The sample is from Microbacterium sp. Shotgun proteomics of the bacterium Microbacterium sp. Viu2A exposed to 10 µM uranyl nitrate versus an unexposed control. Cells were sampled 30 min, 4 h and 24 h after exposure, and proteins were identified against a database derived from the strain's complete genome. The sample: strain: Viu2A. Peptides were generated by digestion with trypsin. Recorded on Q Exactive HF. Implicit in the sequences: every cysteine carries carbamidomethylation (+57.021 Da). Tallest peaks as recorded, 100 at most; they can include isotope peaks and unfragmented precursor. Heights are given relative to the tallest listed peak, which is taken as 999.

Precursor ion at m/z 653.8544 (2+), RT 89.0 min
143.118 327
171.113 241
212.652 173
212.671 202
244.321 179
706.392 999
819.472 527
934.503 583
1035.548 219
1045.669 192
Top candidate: VATTDLGFDLVR (90%)
Molecular formula: C58H95N15O19
Monoisotopic mass: 1305.6929 Da
Error: +1.1 ppm
Intensity explained: 80%
Bonds covered: 5 of 11
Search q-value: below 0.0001
Precursor neutral mass: 1305.694 Da
Labelled peaks: a_2 = 143.118, b_2 = 171.113, y_6 = 706.392, y_7 = 819.472, y_8 = 934.503, y_9 = 1035.548